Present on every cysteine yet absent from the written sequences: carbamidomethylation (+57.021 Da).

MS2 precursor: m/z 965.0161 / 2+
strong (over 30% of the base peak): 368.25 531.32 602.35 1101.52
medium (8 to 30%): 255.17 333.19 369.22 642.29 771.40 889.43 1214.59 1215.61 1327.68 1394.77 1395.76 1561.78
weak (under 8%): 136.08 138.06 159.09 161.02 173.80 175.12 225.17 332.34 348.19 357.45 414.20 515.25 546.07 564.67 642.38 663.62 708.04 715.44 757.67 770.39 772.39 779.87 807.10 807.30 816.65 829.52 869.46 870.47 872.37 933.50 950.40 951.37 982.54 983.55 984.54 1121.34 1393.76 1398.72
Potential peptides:
1. [Formyl]-LLIYAILPDGEVVGDSAR, 0.90
Elemental formula: C87H141N21O28; Share of listed intensity explained: 59%; Cleavages seen: 9 of 17; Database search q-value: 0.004; Species: Bos taurus
Peak identities: {"Imm-Y": 136.08, "y1": 175.12, "b2": 255.17, "y3": 333.19, "int IYA": 348.19, "b3": 368.25, "b4": 531.32, "b5": 602.35, "b6": 715.44, "y15-H2O++": 772.39, "y9": 889.43, "y11": 1101.52, "y12": 1214.59, "y13": 1327.68, "y14": 1398.72, "y15": 1561.78}

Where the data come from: The sample material stems from Canis lupus lupus. Experimental condition: material: periodontal ligament stem cells. The protease used was trypsin. MS instrument: Q Exactive.